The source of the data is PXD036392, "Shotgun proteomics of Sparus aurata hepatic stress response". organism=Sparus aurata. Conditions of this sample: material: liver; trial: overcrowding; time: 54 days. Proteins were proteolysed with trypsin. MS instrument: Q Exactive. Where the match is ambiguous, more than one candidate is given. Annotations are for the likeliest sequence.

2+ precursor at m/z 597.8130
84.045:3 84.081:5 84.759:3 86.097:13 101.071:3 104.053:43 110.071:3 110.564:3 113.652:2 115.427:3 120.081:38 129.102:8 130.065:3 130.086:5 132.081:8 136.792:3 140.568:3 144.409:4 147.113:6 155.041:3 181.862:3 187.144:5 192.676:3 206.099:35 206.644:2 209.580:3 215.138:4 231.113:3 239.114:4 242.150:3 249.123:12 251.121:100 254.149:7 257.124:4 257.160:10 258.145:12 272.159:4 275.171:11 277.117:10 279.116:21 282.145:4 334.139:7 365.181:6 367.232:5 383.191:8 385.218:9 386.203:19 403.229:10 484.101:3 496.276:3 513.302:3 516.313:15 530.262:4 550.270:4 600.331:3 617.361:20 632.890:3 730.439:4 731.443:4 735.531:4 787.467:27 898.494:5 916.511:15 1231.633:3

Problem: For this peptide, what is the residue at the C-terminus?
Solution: K, lysine.

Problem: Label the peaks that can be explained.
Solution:
147.113 y1
275.171 y2
403.229 y3
516.313 y4
617.361 y5
730.439 y6
787.467 y7
916.511 y8
279.116 b2
129.102 y1-18
130.086 y1-17
257.160 y2-18
258.145 y2-17
385.218 y3-18
386.203 y3-17
600.331 y5-17
898.494 y8-18
251.121 a2
187.144 internal-LT-28
215.138 internal-LT
242.150 internal-LQ
249.123 internal-FE-28
254.149 internal-GLT-18
257.124 internal-QQ
272.159 internal-GLT
277.117 internal-FE
334.139 internal-FEG
84.045 imm(E-18)
84.081 imm(K-17)
86.097 imm(L/I)
101.071 imm(Q)
104.053 imm(M)
120.081 imm(F)

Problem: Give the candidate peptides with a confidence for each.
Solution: MFEGLTLQQK (confidence 0.99)

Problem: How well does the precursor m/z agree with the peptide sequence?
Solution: Against the calculated m/z of 597.8130, the error is 0.0 ppm.